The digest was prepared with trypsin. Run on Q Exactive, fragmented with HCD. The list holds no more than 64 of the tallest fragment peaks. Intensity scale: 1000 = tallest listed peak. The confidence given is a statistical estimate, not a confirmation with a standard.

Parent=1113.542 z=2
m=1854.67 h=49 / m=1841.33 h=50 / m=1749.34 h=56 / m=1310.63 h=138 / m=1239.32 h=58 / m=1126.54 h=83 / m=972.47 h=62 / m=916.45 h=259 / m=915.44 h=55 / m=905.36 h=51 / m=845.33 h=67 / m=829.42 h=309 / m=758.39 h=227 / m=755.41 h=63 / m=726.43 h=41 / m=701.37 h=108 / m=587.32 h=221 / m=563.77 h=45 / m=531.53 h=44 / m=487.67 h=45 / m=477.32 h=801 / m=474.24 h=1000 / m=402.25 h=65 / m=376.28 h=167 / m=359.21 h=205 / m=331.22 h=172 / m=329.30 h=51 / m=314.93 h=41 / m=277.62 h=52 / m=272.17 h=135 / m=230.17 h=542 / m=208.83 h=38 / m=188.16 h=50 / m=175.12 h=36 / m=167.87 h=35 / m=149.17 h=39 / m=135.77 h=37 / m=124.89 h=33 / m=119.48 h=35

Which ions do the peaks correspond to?
y1 +K[+229.1629]	376.28
y2 +T	477.32
y4 +YD	755.41
y5 +C[+57.0215]	915.44
y6 +G	972.47
y8 +PG	1126.54
y8^2	563.77
y10 +PS	1310.63
b1 +[+229.1629]-E	359.21
b2 +D	474.24
b3 +L	587.32
b4 +N	701.37
b5 +G	758.39
b6 +A	829.42
b7 +S	916.45
a1	331.22
tag ion	230.17

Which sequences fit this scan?
[+229.1629]-EDLNGASPSPGGC[+57.0215]YDTK[+229.1629] (high)